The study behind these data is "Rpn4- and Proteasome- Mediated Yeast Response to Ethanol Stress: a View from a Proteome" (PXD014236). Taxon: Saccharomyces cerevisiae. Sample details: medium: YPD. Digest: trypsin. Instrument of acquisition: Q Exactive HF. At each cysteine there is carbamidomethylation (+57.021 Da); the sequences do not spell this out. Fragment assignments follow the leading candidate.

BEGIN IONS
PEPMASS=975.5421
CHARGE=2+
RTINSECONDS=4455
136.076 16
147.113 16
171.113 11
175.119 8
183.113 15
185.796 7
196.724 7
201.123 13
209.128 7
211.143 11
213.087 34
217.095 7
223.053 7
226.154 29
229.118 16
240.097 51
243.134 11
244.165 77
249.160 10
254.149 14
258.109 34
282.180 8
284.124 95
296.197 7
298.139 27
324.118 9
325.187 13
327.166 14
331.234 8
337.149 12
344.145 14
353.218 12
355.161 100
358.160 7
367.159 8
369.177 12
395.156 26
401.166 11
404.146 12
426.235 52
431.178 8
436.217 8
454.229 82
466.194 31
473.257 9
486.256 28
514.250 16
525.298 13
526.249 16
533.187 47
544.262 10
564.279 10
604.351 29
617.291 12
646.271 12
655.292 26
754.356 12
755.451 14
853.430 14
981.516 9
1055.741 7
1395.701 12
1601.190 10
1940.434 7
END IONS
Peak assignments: y1 = 147.113, y2 = 244.165, b2 = 229.118, b3 = 344.145, b4 = 401.166, b5 = 514.250, b13 = 1395.701, y2-H2O = 226.154, a2 = 201.123, a5 = 486.256
Top candidate: VEDGLVKPEAVEEVVLPK - leaning, 80%
Observed mass: 1949.070 Da